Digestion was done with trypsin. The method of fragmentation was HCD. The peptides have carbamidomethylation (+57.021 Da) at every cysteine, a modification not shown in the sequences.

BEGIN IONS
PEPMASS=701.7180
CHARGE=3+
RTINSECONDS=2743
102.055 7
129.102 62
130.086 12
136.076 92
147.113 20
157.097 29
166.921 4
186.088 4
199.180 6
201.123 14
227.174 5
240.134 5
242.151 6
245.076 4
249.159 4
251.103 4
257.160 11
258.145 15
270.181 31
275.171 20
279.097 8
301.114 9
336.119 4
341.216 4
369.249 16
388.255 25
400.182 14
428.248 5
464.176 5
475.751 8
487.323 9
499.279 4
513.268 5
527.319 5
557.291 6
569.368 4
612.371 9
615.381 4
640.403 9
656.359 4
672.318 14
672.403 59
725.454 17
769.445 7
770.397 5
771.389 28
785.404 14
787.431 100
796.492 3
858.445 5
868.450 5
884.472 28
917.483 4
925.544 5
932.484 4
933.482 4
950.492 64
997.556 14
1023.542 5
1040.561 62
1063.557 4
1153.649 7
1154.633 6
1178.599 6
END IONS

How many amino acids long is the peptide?
Residues: 18.

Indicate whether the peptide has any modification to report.
Yes, it is modified: carbamylation on the N-terminus.

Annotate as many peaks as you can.
147.11: y1
275.17: y2
388.26: y3
487.32: y4
615.38: y5
672.40: y6
787.43: y7
950.49: y8
475.75: y8(2+)
1178.60: y10
917.48: y16(2+)
157.10: b1
270.18: b2
369.25: b3
612.37: b5
725.45: b6
796.49: b7
1040.56: b9
1153.65: b10
858.45: b15(2+)
130.09: y1-17
257.16: y2-18
258.15: y2-17
770.40: y7-17
932.48: y8-18
1023.54: b9-17
129.10: a1
186.09: internal-GQ
242.15: internal-LQ
245.08: internal-ED
251.10: internal-YD-28
279.10: internal-YD
301.11: internal-DGQ
336.12: internal-YDG
341.22: internal-QVL
400.18: internal-DGQV
428.25: internal-KDLA
464.18: internal-YDGQ
102.06: immonium E
136.08: immonium Y

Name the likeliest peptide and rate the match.
1. (+43.01)-IIVKDLAEDLYDGQVLQK - 0.99

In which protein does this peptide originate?
Alpha-parvin (PARVA, Q9NVD7), residues 114 to 131.

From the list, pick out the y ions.
y1, y2, y3, y4, y5, y6, y7, y8, y10 and y16.

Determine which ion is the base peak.
The signal at m/z 787.431 corresponds to y7, namely the last 7 residues (DGQVLQK), charge 1+.